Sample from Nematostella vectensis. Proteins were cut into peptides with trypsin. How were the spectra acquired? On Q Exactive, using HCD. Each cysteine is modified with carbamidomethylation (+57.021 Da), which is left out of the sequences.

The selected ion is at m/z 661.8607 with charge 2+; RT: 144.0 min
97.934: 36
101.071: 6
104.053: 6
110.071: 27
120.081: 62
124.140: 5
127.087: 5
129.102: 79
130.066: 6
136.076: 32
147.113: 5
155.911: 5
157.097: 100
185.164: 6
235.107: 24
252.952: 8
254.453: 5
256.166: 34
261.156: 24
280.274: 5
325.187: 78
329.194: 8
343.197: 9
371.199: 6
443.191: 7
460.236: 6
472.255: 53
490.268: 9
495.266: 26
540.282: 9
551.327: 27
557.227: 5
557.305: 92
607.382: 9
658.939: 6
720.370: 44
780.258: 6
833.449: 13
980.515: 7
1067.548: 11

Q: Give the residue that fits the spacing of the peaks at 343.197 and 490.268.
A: Difference 147.071, in line with phenylalanine (F) (residue mass 147.068).

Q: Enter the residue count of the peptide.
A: Residue count: 11.

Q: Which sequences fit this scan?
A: [Carbamyl]-LVSFLYPAQNK, 0.90

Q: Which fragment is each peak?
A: b1 (157.097), y5 (557.305), a1 (129.102), b3-H2O (325.187), F immonium (120.081), b4-H2O (472.255), y6 (720.370), b2 (256.166), Y immonium (136.076), y2 (261.156), internal SF (235.107), y7 (833.449), y9 (1067.548), b3 (343.197), y5-NH3 (540.282), b4 (490.268), y8 (980.515), Q immonium (101.071), y1 (147.113)

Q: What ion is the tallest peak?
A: m/z 157.097 is b1: the first residue (L), charge 1+.

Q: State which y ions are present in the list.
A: y1, y2, y5, y6, y7, y8 and y9.

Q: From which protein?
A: NAD(P) transhydrogenase, mitochondrial (NEMVEDRAFT_v1g211039, A7SEI9), residues 82 to 92; the same sequence is also encoded elsewhere (other genes: 1).